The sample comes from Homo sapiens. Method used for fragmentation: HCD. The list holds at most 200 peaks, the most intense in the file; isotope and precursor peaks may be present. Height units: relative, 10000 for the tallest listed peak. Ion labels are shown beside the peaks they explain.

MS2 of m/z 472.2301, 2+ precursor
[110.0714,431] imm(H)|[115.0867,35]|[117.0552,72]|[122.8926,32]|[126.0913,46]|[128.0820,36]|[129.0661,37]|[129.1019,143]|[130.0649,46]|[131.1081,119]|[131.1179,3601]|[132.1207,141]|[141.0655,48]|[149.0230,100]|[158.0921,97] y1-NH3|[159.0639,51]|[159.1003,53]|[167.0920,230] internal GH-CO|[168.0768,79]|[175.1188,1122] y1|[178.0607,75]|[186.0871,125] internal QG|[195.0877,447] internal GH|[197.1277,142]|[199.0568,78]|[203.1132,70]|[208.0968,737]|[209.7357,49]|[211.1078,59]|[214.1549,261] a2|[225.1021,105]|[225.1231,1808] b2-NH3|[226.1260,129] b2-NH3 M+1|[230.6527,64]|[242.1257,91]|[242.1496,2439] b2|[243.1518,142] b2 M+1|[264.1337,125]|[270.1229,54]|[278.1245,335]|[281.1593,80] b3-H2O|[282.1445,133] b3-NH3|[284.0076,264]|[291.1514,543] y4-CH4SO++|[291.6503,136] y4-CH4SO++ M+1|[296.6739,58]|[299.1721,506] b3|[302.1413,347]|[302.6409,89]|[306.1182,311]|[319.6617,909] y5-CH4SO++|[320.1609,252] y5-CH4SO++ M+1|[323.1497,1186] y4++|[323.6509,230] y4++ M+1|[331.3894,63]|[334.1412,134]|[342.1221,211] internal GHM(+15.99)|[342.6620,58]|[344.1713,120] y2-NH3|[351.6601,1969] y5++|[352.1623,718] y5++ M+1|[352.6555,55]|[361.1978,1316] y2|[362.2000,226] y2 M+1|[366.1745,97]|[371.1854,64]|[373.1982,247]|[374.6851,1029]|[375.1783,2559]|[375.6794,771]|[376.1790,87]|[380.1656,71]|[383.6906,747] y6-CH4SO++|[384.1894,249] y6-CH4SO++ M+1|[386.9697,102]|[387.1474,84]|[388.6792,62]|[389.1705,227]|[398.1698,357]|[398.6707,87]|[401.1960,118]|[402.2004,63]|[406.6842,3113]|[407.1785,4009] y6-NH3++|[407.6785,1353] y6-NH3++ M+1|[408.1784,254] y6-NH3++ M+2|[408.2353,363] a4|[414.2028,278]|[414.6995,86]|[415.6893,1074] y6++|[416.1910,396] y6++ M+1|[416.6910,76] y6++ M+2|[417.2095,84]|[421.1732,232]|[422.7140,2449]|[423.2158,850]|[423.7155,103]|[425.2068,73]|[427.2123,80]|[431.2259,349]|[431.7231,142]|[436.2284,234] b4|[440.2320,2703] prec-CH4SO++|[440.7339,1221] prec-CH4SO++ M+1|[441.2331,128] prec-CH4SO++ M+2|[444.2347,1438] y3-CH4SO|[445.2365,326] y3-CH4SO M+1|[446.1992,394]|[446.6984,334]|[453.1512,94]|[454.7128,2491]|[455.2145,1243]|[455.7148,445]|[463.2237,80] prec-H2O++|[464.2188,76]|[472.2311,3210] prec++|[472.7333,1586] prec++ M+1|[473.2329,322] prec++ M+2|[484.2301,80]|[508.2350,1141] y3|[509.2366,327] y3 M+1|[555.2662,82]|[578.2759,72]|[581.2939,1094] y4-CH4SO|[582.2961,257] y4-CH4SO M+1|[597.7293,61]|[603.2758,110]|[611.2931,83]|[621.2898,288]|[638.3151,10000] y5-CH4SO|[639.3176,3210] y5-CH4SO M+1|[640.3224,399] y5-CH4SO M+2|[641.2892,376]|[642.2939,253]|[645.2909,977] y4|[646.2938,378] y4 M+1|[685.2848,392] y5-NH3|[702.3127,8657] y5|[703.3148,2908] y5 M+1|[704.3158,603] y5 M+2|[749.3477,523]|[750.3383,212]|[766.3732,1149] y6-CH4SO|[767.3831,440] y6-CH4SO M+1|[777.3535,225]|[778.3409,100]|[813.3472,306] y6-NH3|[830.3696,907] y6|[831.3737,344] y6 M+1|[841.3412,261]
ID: LQGHM(+15.99)WR [0.99]
Mods: oxidation on M5 | Molecular formula: C41H62N14O10S | Mass error: -4.0 ppm | Matched intensity: 70% | Protein: Enolase-phosphatase E1 (ENOPH1, Q9UHY7) | Protein positions: 113-119 | Protein's organism: Homo sapiens | Measured neutral mass: 942.446 Da | Residues the ladder does not order: none